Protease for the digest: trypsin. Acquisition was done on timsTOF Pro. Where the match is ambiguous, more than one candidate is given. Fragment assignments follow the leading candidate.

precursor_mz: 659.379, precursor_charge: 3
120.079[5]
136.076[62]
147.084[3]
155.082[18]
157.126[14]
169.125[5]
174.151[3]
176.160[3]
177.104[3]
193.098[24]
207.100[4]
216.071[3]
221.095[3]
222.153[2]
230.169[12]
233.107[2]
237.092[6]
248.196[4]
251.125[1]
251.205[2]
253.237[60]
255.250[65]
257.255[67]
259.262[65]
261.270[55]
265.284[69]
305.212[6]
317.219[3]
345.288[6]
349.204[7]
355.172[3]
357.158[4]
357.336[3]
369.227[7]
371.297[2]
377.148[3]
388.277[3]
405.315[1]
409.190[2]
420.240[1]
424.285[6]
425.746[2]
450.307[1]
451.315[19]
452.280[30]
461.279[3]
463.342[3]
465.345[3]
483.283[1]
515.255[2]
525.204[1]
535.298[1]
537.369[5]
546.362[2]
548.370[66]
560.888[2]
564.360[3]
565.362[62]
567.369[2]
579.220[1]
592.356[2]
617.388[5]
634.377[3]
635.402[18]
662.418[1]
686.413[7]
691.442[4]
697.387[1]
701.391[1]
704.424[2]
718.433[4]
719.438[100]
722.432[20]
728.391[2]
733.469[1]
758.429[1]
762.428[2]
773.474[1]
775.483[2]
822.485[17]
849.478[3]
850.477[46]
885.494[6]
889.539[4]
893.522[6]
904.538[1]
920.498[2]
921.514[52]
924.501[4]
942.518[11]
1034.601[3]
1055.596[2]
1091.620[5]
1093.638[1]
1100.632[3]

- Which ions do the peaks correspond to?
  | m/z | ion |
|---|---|
| 451.315 | y1 |
| 548.370 | y2 |
| 635.402 | y3 |
| 722.432 | y4 |
| 885.494 | y5 |
| 942.518 | y6 |
| 1055.596 | y7 |
| 452.280 | b1 |
| 565.362 | b2 |
| 662.418 | b3 |
| 719.438 | b4 |
| 850.477 | b5 |
| 921.514 | b6 |
| 1034.601 | b7 |
| 1091.620 | b8 |
| 617.388 | y3-18 |
| 704.424 | y4-18 |
| 924.501 | y6-18 |
| 424.285 | a1 |
| 537.369 | a2 |
| 691.442 | a4 |
| 822.485 | a5 |
| 893.522 | a6 |
| 155.082 | int(PG) |
| 357.158 | int(PGMA) |
| 120.079 | imm. F |
| 136.076 | imm. Y |
| 305.212 | cleaved tag |

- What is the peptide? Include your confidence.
  (tmtpro)-FLPGMAIGYSSPK(tmtpro)
Estimated confidence: 0.99

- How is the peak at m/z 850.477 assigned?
  m/z 850.477 is assigned as b5, that is, the first 5 residues (FLPGM), charge 1+.

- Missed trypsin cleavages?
  No, none.

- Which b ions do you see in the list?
  b1, b2, b3, b4, b5, b6, b7 and b8.

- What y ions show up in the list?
  y1, y2, y3, y4, y5, y6 and y7.